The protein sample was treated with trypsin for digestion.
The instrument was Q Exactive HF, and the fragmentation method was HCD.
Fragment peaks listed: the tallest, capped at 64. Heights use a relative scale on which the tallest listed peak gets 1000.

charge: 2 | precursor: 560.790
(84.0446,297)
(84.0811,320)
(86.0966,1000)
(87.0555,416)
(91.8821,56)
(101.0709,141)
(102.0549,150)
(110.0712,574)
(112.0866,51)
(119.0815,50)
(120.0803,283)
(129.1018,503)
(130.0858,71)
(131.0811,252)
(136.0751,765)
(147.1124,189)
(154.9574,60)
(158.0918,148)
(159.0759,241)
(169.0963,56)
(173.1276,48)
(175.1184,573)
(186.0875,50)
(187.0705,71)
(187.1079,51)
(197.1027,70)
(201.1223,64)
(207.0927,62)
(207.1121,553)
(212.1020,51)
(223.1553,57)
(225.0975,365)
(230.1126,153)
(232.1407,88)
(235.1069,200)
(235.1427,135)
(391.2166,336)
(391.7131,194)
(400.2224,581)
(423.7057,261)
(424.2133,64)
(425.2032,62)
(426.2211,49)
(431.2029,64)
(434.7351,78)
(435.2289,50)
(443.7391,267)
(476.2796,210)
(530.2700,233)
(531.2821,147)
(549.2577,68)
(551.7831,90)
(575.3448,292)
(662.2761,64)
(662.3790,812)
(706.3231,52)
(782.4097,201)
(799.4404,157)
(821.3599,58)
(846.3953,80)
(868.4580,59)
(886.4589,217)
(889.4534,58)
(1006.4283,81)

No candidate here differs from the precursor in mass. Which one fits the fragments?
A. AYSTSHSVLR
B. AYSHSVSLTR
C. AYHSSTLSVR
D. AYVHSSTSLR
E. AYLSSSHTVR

Choose B, AYSHSVSLTR. Counting the matched b and y ions gives 6 for A, 9 for B, 6 for C, 5 for D and 5 for E.

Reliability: secure
Fragment matches: immonium L/I 86.0966, immonium H 110.0712, immonium R-NH3 112.0866, immonium Y 136.0751, y1-NH3 158.0918, internal-SV-H2O 169.0963, internal-SL-CO 173.1276, y1 175.1184, internal-SV 187.1079, internal-SH-CO 197.1027, internal-SL 201.1223, a2 207.1121, internal-SH 225.0975, b2 235.1069, y7-H2O++ 391.2166, y7-NH3++ 391.7131, y7++ 400.2224, y8-H2O++ 434.7351, y8-NH3++ 435.2289, y8++ 443.7391, y4 476.2796, prec-H2O++ 551.7831, y5 575.3448, y6 662.3790, y7-NH3 782.4097, y7 799.4404, y8-H2O 868.4580, y8 886.4589